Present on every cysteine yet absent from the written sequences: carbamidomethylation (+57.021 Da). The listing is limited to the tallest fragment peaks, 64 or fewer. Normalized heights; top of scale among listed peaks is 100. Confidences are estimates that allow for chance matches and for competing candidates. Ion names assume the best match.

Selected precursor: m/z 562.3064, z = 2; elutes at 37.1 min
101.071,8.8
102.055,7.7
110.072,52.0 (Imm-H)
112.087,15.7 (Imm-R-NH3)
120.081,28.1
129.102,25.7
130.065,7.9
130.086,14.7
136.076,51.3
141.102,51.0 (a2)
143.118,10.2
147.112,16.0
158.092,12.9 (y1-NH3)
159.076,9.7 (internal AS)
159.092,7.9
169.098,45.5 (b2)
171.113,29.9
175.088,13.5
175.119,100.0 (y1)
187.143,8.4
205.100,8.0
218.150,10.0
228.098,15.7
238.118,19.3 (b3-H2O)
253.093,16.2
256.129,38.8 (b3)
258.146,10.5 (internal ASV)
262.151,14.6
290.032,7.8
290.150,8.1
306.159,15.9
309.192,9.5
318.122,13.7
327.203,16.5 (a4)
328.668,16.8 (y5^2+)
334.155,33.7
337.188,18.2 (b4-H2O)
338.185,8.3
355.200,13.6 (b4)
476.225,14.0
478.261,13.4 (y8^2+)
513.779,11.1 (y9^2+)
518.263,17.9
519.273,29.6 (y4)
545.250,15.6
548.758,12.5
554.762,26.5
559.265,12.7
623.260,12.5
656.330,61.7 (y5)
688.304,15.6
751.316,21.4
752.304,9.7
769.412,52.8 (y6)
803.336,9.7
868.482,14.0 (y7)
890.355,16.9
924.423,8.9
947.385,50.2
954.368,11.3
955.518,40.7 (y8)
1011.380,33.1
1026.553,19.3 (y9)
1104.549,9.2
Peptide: PASVLHNMVR
Confidence: near certain
Not ruled out: none
Molecular formula: C48H82N16O13S
Theoretical neutral mass: 1122.5968 Da
Intensity explained: 49%
Backbone bonds with an ion: 7 of 9
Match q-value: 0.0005
Precursor neutral mass: 1122.598 Da
Order not shown by the fragments: N7-V9

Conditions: Digestion protease: trypsin. Spectra were recorded on Q Exactive HF using HCD fragmentation.